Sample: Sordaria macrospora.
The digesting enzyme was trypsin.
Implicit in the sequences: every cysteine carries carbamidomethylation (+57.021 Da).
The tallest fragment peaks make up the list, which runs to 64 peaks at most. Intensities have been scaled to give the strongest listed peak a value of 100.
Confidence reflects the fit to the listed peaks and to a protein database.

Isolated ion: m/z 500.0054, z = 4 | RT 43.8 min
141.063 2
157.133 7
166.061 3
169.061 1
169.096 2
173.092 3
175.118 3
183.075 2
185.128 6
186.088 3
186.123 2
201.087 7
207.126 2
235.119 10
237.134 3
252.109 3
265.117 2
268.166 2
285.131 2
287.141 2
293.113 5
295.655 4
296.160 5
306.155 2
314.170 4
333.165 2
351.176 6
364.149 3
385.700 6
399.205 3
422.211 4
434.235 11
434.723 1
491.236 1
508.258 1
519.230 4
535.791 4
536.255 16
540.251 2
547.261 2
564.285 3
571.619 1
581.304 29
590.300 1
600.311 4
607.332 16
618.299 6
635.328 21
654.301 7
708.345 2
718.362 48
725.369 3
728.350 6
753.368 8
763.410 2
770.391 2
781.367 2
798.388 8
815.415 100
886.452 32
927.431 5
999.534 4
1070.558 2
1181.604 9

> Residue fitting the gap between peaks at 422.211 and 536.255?
The gap amounts to 114.044; the matching residue is asparagine (N) at residue mass 114.043.

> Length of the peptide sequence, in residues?
A total of 18 residues.

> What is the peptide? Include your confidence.
1) ANVHNVYEAIAPHFSATR (99%)

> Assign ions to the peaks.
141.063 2 none
157.133 7 internal-AI-CO
166.061 3 none
169.061 1 b2-NH3
169.096 2 internal-AP
173.092 3 internal-AT
175.118 3 y1
183.075 2 internal-EA-H2O
185.128 6 internal-AI
186.088 3 b2
186.123 2 none
201.087 7 internal-EA
207.126 2 internal-PH-CO
235.119 10 internal-PH
237.134 3 internal-VH
252.109 3 internal-HN
265.117 2 internal-YE-CO
268.166 2 none
285.131 2 none
287.141 2 none
293.113 5 internal-YE
295.655 4 none
296.160 5 internal-EAI-H2O
306.155 2 internal-APH
314.170 4 internal-EAI
333.165 2 none
351.176 6 internal-NVH
364.149 3 internal-YEA
385.700 6 none
399.205 3 y7-H2O 2+
422.211 4 b4
434.235 11 y4
434.723 1 y8-H2O 2+
491.236 1 none
508.258 1 a5
519.230 4 b5-NH3
535.791 4 y10 2+
536.255 16 b5
540.251 2 none
547.261 2 none
564.285 3 none
571.619 1 y15 3+
581.304 29 y5
590.300 1 none
600.311 4 y11 2+
607.332 16 a6
618.299 6 b6-NH3
635.328 21 b6
654.301 7 none
708.345 2 none
718.362 48 y6
725.369 3 none
728.350 6 none
753.368 8 none
763.410 2 none
770.391 2 a7
781.367 2 b7-NH3
798.388 8 b7
815.415 100 y7
886.452 32 y8
927.431 5 b8
999.534 4 y9
1070.558 2 none
1181.604 9 y11-H2O